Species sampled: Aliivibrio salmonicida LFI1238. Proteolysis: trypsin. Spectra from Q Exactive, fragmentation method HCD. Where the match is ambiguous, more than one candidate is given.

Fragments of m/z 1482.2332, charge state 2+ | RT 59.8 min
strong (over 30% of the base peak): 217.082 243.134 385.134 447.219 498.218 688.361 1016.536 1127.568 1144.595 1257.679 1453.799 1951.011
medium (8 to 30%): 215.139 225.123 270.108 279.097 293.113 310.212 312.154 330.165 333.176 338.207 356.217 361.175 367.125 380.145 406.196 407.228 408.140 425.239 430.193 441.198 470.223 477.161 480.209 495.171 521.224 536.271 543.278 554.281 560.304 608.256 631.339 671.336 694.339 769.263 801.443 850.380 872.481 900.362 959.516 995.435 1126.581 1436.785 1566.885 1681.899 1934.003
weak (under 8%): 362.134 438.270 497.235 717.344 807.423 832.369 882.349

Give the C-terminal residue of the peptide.
That is lysine (K).

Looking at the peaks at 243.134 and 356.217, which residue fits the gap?
A gap of 113.083 fits leucine or isoleucine (L/I), residue mass 113.084.

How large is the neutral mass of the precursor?
The neutral mass is 2962.452 Da, from (m/z − 1.00728) × 2.

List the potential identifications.
ELLSEYDYPGDDLPVIQGSALGALNGEK
How sure: confident, 99%

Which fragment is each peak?
215.139 (a2) | 217.082 (int SE) | 225.123 (b2-18) | 243.134 (b2) | 270.108 (int PGD) | 279.097 (int YD) | 293.113 (int EY) | 310.212 (int LPV) | 312.154 (int LSE-18) | 330.165 (int LSE) | 333.176 (y3) | 338.207 (b3-18) | 356.217 (b3) | 362.134 (int SEY-18) | 380.145 (int SEY) | 385.134 (int PGDD) | 408.140 (int EYD) | 425.239 (b4-18) | 430.193 (y4-17) | 438.270 (int PVIQ) | 441.198 (int DDLP) | 447.219 (y4) | 495.171 (int SEYD) | 498.218 (int PGDDL) | 543.278 (y5-17) | 554.281 (b5-18) | 560.304 (y5) | 631.339 (y6) | 671.336 (y7-17) | 688.361 (y7) | 717.344 (b6-18) | 801.443 (y8) | 832.369 (b7-18) | 850.380 (b7) | 872.481 (y9) | 959.516 (y10) | 995.435 (b8-18) | 1016.536 (y11) | 1126.581 (y12-18) | 1127.568 (y12-17) | 1144.595 (y12) | 1257.679 (y13) | 1436.785 (y15-17) | 1453.799 (y15) | 1566.885 (y16) | 1681.899 (y17) | 1951.011 (y20)

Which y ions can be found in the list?
y3, y4, y5, y6, y7, y8, y9, y10, y11, y12, y13, y15, y16, y17 and y20.

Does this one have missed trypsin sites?
Zero missed sites.